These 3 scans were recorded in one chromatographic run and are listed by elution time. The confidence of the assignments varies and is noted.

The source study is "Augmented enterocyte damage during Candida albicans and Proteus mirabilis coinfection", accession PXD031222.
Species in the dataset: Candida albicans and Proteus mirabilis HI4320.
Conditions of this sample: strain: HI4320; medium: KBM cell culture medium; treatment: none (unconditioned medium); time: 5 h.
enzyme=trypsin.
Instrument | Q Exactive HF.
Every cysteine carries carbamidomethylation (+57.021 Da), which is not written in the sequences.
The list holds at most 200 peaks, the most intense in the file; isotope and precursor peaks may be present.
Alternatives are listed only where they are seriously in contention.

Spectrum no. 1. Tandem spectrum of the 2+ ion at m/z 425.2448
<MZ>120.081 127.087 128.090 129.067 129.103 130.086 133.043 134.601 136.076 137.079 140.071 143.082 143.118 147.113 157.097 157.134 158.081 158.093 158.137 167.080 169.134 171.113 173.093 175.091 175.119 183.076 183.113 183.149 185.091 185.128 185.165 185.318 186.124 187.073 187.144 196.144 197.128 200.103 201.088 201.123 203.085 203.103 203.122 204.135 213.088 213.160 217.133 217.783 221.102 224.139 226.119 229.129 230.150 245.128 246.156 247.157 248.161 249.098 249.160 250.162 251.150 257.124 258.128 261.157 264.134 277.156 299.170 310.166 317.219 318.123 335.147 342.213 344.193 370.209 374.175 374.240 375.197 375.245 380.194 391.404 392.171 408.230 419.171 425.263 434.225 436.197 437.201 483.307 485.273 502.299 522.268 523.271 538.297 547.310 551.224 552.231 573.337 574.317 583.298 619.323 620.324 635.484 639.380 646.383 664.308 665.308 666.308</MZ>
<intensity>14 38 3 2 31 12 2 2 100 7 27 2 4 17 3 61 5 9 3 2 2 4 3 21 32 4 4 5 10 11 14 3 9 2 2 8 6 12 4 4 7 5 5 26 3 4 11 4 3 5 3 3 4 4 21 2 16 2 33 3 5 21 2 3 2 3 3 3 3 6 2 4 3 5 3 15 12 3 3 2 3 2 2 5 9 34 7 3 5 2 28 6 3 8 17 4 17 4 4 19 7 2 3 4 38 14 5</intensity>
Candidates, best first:
  YIAQGIGK	0.99
Mods: none; Protein: DNA-binding protein (PMI0154, B4EU92)
Peak assignments:
immonium Y 136.076
a2 249.160
y1-H2O 129.103
y2 204.135
int AQG 257.124
y6 573.337
y1 147.113
y4 374.240
y1-NH3 130.086
y2-H2O 186.124
immonium Y isotope 137.079
int IAQG 370.209
y5-NH3 485.273
y3 317.219
int QGI 299.170
y4 isotope 375.245
a2 isotope 250.162
b2 277.156
int AQG isotope 258.128
y5 502.299

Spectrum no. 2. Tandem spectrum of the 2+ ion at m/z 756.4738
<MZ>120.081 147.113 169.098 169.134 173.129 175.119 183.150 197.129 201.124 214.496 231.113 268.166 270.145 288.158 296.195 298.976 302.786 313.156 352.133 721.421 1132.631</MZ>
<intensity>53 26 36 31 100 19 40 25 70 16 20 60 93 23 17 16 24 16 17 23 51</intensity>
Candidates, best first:
  SLSIPAVLVSTAIIK	0.60
  anything else	0.40
Peak assignments:
a2 173.129
b3-H2O 270.145
b2 201.124
int PAV 268.166
int PA 169.098
y1 147.113
b3 288.158

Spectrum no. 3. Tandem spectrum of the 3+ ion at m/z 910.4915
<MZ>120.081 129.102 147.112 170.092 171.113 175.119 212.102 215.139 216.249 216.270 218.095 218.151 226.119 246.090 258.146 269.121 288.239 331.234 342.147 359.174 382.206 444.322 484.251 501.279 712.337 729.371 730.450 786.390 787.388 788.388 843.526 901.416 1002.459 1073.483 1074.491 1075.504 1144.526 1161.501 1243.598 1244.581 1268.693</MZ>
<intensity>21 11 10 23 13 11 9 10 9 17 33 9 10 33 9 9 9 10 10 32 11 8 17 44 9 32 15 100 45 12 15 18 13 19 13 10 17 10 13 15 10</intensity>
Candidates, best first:
  NPFHPFATFDTAALSGLVLGQTILAK	0.90
Mods: none; Protein: Ribonuclease T (rnt, B4EWM3)
Peak assignments:
b3 359.174
immonium F 120.081
y7 730.450
y8 843.526
y1-H2O 129.102
y1 147.112
b3-NH3 342.147
y3 331.234
y2 218.151
b2 212.102
int LSG 258.146
y4 444.322
Likely interfering peptide: NMITGAAQMDGAILVVAATDGPMPQTR (3+), giving y1 175.119, b2 246.090, y4 501.279, y6 729.371, y7 786.390, y8 901.416, b12 1161.501